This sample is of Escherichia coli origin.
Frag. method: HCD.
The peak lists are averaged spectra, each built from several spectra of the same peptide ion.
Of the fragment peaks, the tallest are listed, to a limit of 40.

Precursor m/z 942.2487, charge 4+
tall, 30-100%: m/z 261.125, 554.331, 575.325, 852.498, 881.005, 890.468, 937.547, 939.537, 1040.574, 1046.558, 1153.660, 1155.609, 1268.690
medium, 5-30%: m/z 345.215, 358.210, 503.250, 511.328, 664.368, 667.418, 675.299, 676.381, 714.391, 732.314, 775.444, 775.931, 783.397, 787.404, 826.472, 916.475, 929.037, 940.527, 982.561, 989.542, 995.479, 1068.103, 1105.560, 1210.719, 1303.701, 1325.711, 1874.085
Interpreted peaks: 261.125 int PY, 358.210 y3, 554.331 y5, 667.418 y6, 852.498 y8, 890.468 y17-18^2+, 916.475 b9, 939.537 y9, 940.527 y9 isotope, 1040.574 y10, 1153.660 y11, 1155.609 b12, 1268.690 b13, 1325.711 b14
Hits:
#1 SKTIATENAPAAIGPYVQGVDLGN[Deamidated]MIITSGQIPVNPK | fairly high, 90%
Theoretical neutral mass: 3764.9659 Da
Intensity explained: 44%
Bond coverage: 11 of 36
Source protein: 2-iminobutanoate/2-iminopropanoate deaminase (ridA, P0AF93)
Species: Escherichia coli